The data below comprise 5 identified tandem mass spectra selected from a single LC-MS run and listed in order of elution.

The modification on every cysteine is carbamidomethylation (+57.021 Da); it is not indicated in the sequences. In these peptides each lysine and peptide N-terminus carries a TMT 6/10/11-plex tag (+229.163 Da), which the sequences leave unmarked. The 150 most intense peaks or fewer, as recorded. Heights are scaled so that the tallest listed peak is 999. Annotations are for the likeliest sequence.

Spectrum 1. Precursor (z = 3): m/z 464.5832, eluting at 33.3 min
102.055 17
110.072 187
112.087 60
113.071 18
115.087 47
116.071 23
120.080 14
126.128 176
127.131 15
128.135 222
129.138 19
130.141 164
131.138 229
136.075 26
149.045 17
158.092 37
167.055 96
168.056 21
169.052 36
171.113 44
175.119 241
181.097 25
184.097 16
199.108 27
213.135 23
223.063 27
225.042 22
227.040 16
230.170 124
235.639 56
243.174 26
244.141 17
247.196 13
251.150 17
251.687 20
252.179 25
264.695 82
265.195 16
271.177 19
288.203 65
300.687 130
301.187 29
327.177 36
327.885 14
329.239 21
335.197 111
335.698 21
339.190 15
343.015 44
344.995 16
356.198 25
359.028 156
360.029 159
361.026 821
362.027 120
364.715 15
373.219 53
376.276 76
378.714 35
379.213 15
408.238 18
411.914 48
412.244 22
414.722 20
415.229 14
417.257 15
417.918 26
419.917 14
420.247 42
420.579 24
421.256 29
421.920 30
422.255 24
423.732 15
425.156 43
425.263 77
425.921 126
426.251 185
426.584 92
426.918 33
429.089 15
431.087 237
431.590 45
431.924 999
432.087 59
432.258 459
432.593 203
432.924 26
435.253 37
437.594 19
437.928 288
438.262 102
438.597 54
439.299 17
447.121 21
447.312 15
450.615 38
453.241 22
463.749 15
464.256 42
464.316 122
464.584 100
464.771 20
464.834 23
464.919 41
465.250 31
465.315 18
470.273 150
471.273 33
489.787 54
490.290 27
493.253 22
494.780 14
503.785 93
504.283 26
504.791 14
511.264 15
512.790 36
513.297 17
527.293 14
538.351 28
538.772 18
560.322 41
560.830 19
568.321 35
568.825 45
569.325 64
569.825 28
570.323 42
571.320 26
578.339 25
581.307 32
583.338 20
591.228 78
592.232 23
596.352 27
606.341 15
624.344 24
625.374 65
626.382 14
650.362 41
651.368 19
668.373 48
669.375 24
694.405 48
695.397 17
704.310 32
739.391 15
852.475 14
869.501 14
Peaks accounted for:
- imm(H), 110.072
- imm(R-NH3), 112.087
- reporter ion, 126.128
- reporter ion, 127.131
- reporter ion, 128.135
- reporter ion, 129.138
- reporter ion, 130.141
- reporter ion, 131.138
- y1-NH3, 158.092
- y1, 175.119
- y3 2+, 213.135
- cleaved tag, 230.170
- b2 2+, 243.174
- y2-NH3, 271.177
- y2, 288.203
- b3 2+, 300.687
- b3 2+ 13C, 301.187
- b1, 329.239
- b4-H3PO4 2+, 335.197
- b4-H3PO4 2+ 13C, 335.698
- b5-H3PO4 2+, 378.714
- b5-H3PO4 2+ 13C, 379.213
- y3-NH3, 408.238
- y3, 425.263
- precursor-H3PO4 3+, 431.924
- precursor-H3PO4 3+ 13C, 432.258
- precursor-H3PO4 3+ 13C2, 432.593
- precursor-H3PO4 3+ 13C3, 432.924
- b6-H3PO4 2+, 435.253
- precursor 3+, 464.584
- precursor 3+ 13C, 464.919
- precursor 3+ 13C2, 465.250
- b7-H3PO4 2+, 503.785
- b7-H3PO4 2+ 13C, 504.283
- y4, 538.351
- b8-H3PO4 2+, 560.322
- b3-NH3, 583.338
- y5, 625.374
- y5 13C, 626.382
- y6-H3PO4, 694.405
- b6-H3PO4, 869.501
Best hit: VRDS[+79.9663]SLHLR
Conf.: 0.98
Share of listed intensity explained: 44%
Cleavages seen: 8 of 8
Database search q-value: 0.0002
Precursor neutral mass: 1390.728 Da

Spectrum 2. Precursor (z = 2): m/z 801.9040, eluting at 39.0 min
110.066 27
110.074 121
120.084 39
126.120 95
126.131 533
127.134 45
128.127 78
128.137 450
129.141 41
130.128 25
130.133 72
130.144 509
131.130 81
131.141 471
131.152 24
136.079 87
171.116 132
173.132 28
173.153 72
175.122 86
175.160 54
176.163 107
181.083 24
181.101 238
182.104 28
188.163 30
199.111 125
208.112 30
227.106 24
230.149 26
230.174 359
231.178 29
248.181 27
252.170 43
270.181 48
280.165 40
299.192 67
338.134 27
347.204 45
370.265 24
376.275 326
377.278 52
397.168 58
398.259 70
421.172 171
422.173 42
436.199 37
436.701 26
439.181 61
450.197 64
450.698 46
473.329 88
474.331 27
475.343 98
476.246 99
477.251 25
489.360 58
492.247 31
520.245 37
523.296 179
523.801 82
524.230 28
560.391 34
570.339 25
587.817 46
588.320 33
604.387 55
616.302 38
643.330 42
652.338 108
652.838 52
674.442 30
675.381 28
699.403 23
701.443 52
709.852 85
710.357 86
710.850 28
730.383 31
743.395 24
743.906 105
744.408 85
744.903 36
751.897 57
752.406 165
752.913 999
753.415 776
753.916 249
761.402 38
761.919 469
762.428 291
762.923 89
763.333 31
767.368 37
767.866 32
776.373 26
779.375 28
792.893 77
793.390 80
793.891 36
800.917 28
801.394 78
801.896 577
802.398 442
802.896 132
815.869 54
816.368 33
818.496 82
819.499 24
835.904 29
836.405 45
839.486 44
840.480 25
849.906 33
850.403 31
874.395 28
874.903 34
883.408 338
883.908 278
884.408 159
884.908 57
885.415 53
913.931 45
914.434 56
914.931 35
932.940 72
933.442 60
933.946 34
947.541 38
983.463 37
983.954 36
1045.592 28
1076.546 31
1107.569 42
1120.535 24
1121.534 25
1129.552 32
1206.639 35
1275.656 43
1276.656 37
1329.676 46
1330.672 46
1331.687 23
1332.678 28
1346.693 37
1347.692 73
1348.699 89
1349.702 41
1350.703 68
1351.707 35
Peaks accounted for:
- reporter ion, 126.120
- reporter ion, 126.131
- reporter ion, 127.134
- reporter ion, 128.127
- reporter ion, 128.137
- reporter ion, 129.141
- reporter ion, 130.128
- reporter ion, 130.133
- reporter ion, 130.144
- reporter ion, 131.130
- reporter ion, 131.141
- reporter ion, 131.152
- y1, 376.275
- y1 13C, 377.278
- b1, 397.168
- b2-H3PO4, 398.259
- y2, 489.360
- y4, 674.442
- precursor-H3PO4 2+, 752.913
- precursor-H3PO4 2+ 13C, 753.415
- precursor-H3PO4 2+ 13C2, 753.916
- precursor-H2O 2+, 792.893
- precursor-H2O 2+ 13C, 793.390
- precursor-H2O 2+ 13C2, 793.891
- y6, 818.496
- y6 13C, 819.499
- y7, 947.541
- y8, 1107.569
- b9-H3PO4, 1129.552
- y9, 1206.639
Best hit: S[+79.9663]VCEGSNALK
Conf.: 0.99
Share of listed intensity explained: 38%
Cleavages seen: 7 of 9
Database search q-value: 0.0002
Precursor neutral mass: 1601.793 Da

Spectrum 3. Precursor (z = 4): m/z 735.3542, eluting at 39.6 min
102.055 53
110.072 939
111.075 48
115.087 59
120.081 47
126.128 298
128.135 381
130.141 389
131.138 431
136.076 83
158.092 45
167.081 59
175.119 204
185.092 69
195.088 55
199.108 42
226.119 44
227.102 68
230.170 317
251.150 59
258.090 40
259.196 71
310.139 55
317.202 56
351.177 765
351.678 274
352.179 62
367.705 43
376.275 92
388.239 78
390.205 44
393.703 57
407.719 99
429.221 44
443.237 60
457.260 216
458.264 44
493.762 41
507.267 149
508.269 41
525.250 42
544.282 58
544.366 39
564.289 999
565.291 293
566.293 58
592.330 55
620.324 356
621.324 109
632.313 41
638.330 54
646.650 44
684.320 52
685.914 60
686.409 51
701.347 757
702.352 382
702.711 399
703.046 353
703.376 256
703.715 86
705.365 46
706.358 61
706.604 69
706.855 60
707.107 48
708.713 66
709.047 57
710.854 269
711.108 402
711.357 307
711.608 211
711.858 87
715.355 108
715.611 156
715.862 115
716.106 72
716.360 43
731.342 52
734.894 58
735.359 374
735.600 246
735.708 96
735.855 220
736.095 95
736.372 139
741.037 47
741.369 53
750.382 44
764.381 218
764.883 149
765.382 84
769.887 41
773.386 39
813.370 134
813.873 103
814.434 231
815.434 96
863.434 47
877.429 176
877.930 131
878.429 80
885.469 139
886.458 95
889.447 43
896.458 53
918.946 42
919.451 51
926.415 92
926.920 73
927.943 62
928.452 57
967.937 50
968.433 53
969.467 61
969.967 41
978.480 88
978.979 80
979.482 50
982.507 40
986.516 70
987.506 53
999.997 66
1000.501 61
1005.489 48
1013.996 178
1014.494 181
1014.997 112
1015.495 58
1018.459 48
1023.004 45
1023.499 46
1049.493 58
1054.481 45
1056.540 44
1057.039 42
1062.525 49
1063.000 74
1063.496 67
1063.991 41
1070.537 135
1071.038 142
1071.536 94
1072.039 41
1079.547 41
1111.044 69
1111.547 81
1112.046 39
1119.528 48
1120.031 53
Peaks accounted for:
- imm(E), 102.055
- imm(H), 110.072
- imm(H) 13C, 111.075
- imm(F), 120.081
- reporter ion, 126.128
- reporter ion, 128.135
- reporter ion, 130.141
- reporter ion, 131.138
- imm(Y), 136.076
- y1-NH3, 158.092
- y1, 175.119
- int(HG), 195.088
- int(TP), 199.108
- int(PGA), 226.119
- int(PE), 227.102
- cleaved tag, 230.170
- int(LH), 251.150
- int(PC), 258.090
- b1, 317.202
- y6 2+, 351.177
- y6 2+ 13C, 351.678
- y6 2+ 13C2, 352.179
- b2, 388.239
- y7 2+, 407.719
- y8 2+, 443.237
- b3-H3PO4, 457.260
- b3-H3PO4 13C, 458.264
- y9 2+, 493.762
- y4, 507.267
- y4 13C, 508.269
- y10 2+, 544.282
- y5, 564.289
- y5 13C, 565.291
- y5 13C2, 566.293
- b4-H3PO4, 620.324
- b4-H3PO4 13C, 621.324
- y6-NH3, 684.320
- y6, 701.347
- y6 13C, 702.352
- precursor-H3PO4 4+, 710.854
- precursor-H3PO4 4+ 13C, 711.108
- precursor-H3PO4 4+ 13C2, 711.357
- precursor-H3PO4 4+ 13C3, 711.608
- y21 3+, 741.037
- y21 3+ 13C, 741.369
- b13-H3PO4 2+, 764.381
- b13-H3PO4 2+ 13C, 764.883
- b13-H3PO4 2+ 13C2, 765.382
- y15 2+, 769.887
- b13 2+, 813.370
- b13 2+ 13C, 813.873
- y7, 814.434
- y7 13C, 815.434
- b15-H3PO4 2+, 877.429
- b15-H3PO4 2+ 13C, 877.930
- b15-H3PO4 2+ 13C2, 878.429
- y8, 885.469
- y17 2+, 896.458
- b15 2+, 926.415
- b15 2+ 13C, 926.920
- b16-H2O 2+, 967.937
- b16-H2O 2+ 13C, 968.433
- b17-H3PO4 2+, 978.480
- b17-H3PO4 2+ 13C, 978.979
- b17-H3PO4 2+ 13C2, 979.482
- y19 2+, 982.507
- y9, 986.516
- b18-H3PO4 2+, 1013.996
- b18-H3PO4 2+ 13C, 1014.494
- b18-H3PO4 2+ 13C2, 1014.997
- b18-H3PO4 2+ 13C3, 1015.495
- b17-H2O 2+, 1018.459
- b8-H3PO4, 1049.493
- y20 2+, 1062.525
- y10-NH3, 1070.537
- y10-NH3 13C, 1071.536
- y21 2+, 1111.044
- y21 2+ 13C, 1111.547
- y21 2+ 13C2, 1112.046
- b19 2+, 1119.528
- b19 2+ 13C, 1120.031
Best hit: SAS[+79.9663]YPCATPRPGAPETTALHGGFQR
Conf.: 0.95
Share of listed intensity explained: 70%
Cleavages seen: 16 of 24
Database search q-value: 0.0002
Precursor neutral mass: 2937.388 Da

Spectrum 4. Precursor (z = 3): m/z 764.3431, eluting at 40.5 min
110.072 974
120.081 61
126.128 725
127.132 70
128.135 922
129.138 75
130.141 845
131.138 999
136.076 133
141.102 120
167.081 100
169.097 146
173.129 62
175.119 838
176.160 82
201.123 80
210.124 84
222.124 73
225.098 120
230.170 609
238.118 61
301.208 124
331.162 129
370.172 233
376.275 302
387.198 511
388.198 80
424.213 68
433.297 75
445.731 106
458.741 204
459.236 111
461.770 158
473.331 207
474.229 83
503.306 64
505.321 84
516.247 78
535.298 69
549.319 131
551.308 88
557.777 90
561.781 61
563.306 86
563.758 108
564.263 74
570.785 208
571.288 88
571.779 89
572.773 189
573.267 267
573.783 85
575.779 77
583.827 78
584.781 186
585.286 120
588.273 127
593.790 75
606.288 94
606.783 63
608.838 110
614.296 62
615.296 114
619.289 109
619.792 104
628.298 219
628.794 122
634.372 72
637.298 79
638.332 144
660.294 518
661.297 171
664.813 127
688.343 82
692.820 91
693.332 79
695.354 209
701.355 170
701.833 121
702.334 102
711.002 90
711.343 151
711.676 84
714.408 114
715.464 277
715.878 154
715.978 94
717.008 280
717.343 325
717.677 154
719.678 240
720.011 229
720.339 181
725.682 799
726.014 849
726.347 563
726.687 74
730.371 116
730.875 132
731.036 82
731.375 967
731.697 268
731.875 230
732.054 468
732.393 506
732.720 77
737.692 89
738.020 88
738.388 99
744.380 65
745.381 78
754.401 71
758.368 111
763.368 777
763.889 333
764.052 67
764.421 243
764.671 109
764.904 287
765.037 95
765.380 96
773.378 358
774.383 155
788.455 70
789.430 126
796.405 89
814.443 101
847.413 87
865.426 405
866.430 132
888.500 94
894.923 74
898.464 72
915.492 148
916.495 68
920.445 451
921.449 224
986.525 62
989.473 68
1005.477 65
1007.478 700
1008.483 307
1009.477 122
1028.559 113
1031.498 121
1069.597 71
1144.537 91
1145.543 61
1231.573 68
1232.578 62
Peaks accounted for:
- imm(H), 110.072
- imm(F), 120.081
- reporter ion, 126.128
- reporter ion, 127.132
- reporter ion, 128.135
- reporter ion, 129.138
- reporter ion, 130.141
- reporter ion, 131.138
- imm(Y), 136.076
- y1, 175.119
- cleaved tag, 230.170
- b1, 301.208
- y3-NH3, 370.172
- y3, 387.198
- y4, 516.247
- b3, 551.308
- y10 2+, 572.773
- y5, 573.267
- b10-H3PO4 2+, 593.790
- b11-H3PO4 2+, 637.298
- b4, 638.332
- y6, 660.294
- y6 13C, 661.297
- y12 2+, 664.813
- b5, 695.354
- y7, 773.378
- y7 13C, 774.383
- b6, 796.405
- b7-H3PO4, 865.426
- b7-H3PO4 13C, 866.430
- y8, 920.445
- y8 13C, 921.449
- y9-H2O, 989.473
- y9, 1007.478
- y9 13C, 1008.483
- y9 13C2, 1009.477
- y10, 1144.537
- y10 13C, 1145.543
- y11, 1231.573
- y11 13C, 1232.578
Best hit: ASYSGTS[+79.9663]PSHSFISGEPDR
Conf.: 0.98
Share of listed intensity explained: 42%
Cleavages seen: 16 of 18
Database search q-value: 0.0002
Precursor neutral mass: 2290.007 Da

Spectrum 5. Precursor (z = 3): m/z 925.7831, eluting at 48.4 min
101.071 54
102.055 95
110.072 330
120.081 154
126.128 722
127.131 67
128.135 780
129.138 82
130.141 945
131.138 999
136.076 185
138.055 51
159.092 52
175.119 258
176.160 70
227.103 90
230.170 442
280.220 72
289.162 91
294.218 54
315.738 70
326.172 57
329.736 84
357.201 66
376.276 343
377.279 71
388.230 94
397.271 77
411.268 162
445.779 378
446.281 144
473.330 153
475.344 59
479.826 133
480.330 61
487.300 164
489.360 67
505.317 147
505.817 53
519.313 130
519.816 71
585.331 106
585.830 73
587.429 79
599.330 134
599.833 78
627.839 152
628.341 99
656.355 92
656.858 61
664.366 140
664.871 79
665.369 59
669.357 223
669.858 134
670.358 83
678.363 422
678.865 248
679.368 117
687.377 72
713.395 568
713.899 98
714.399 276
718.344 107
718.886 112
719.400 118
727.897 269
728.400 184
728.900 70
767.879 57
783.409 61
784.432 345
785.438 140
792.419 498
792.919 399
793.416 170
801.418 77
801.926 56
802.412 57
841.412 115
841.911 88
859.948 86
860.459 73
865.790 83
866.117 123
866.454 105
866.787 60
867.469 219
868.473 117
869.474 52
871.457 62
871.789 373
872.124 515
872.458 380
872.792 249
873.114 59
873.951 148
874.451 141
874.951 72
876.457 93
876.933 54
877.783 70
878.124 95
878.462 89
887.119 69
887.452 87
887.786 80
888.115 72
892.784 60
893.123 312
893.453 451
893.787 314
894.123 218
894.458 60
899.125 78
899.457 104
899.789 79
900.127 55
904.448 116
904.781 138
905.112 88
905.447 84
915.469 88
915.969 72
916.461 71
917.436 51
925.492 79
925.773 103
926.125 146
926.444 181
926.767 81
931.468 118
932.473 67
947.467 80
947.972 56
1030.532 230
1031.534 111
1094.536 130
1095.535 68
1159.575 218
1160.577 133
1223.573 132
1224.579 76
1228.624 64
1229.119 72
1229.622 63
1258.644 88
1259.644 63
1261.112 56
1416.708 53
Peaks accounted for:
- imm(E), 102.055
- imm(F), 120.081
- reporter ion, 126.128
- reporter ion, 127.131
- reporter ion, 128.135
- reporter ion, 129.138
- reporter ion, 130.141
- reporter ion, 131.138
- imm(Y), 136.076
- y1, 175.119
- int(PE), 227.103
- cleaved tag, 230.170
- y2, 289.162
- b1 2+, 294.218
- int(PEV), 326.172
- b2 2+, 329.736
- y6 2+, 357.201
- y3, 388.230
- b3 2+, 411.268
- b4-H3PO4 2+, 445.779
- b4-H3PO4 2+ 13C, 446.281
- y4, 487.300
- b5-H3PO4 2+, 519.313
- b5-H3PO4 2+ 13C, 519.816
- b1, 587.429
- b6-H3PO4 2+, 599.330
- b6-H3PO4 2+ 13C, 599.833
- b7-H3PO4 2+, 627.839
- b7-H3PO4 2+ 13C, 628.341
- b8-H3PO4 2+, 678.363
- b8-H3PO4 2+ 13C, 678.865
- b8-H3PO4 2+ 13C2, 679.368
- y6, 713.395
- y6 13C, 714.399
- b8-H2O 2+, 718.344
- b9-H3PO4 2+, 727.897
- b9-H3PO4 2+ 13C, 728.400
- b9-H3PO4 2+ 13C2, 728.900
- b9-H2O 2+, 767.879
- y7, 784.432
- y7 13C, 785.438
- b10-H3PO4 2+, 792.419
- b10-H3PO4 2+ 13C, 792.919
- b10-H3PO4 2+ 13C2, 793.416
- b10 2+, 841.412
- b10 2+ 13C, 841.911
- y8-CH4SO, 867.469
- y8-CH4SO 13C, 868.473
- y8-CH4SO 13C2, 869.474
- b11-H3PO4 2+, 873.951
- b11-H3PO4 2+ 13C, 874.451
- b11-H3PO4 2+ 13C2, 874.951
- precursor-H3PO4 3+, 893.123
- precursor-H3PO4 3+ 13C, 893.453
- precursor-H3PO4 3+ 13C2, 893.787
- precursor-H3PO4 3+ 13C3, 894.123
- precursor-CH4SO 3+, 904.448
- precursor-CH4SO 3+ 13C, 904.781
- precursor-CH4SO 3+ 13C2, 905.112
- precursor-CH4SO 3+ 13C3, 905.447
- y8, 931.468
- y8 13C, 932.473
- b12-H3PO4 2+, 947.467
- b12-H3PO4 2+ 13C, 947.972
- y9-CH4SO, 1030.532
- y9-CH4SO 13C, 1031.534
- y9, 1094.536
- y9 13C, 1095.535
- y10-CH4SO, 1159.575
- y10-CH4SO 13C, 1160.577
- y10, 1223.573
- y10 13C, 1224.579
- y11-CH4SO, 1258.644
- y11-CH4SO 13C, 1259.644
- y13-CH4SO, 1416.708
Best hit: KAYS[+79.9663]FCGTVEYM[+15.9949]APEVVNR
Conf.: 0.99
Share of listed intensity explained: 65%
Cleavages seen: 12 of 18
Precursor neutral mass: 2774.327 Da

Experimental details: Sample source (organism): Mus musculus. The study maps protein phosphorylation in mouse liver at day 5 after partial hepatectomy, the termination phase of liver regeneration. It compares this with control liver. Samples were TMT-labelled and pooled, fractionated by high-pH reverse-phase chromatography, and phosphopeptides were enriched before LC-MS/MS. Liver lysed in 8 M urea, reduced, alkylated and trypsin-digested. Peptides TMT-labelled and pooled, fractionated by high-pH reverse-phase HPLC into 12 fractions, IMAC phosphopeptide enrichment, then LC-MS/MS on a Q Exactive Plus. The protease used was trypsin. Data were collected with HCD fragmentation on Q Exactive Plus.